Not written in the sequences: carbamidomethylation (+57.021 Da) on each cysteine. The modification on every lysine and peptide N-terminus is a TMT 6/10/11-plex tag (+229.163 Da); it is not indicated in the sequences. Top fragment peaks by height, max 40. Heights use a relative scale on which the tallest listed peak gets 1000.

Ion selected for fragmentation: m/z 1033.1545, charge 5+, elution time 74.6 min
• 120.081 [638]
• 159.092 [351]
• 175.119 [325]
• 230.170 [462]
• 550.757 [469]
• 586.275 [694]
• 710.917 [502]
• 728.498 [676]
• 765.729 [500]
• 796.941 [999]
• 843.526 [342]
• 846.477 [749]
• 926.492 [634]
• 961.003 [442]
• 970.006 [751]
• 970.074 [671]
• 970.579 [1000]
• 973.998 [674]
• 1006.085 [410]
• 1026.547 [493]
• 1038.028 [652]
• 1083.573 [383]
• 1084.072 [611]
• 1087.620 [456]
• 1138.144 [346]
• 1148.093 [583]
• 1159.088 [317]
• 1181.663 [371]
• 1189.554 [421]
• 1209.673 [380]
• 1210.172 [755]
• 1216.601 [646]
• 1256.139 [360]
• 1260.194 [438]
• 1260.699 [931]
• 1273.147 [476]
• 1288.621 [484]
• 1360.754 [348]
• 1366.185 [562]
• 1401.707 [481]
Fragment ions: immonium F (120.081), y1 (175.119), intact tag (230.170), b8++ (710.917), y4 (728.498), b10++ (796.941), y5 (843.526), b11++ (846.477), b12++ (926.492), b13-H2O++ (961.003), b13++ (970.006), y13++ (970.579), y14++ (1006.085), b14++ (1026.547), b15++ (1083.573), b15++ M+1 (1084.072), y15++ (1087.620), y16++ (1138.144), b16++ (1148.093), y17++ (1181.663), y18++ (1210.172), b18-H2O++ (1256.139), y19++ (1260.699), y21++ (1360.754)
Best hit: MFIIDKVDGDVCSLNEFSITGSTYAPEGEVLKN(deam)DKPVR 0.70 or MFIIDKVDGDVCSLNEFSITGSTYAPEGEVLKNDKPVR with an M+1 precursor 0.25
Protein: Sarcoplasmic/endoplasmic reticulum calcium ATPase 1 (Atp2a1, Q8R429)
Precursor neutral mass: 5160.736 Da

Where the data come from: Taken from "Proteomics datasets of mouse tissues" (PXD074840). The sample material stems from Mus musculus. Proteolysis: trypsin. Fragment spectra were generated by HCD and measured on Orbitrap Exploris 240.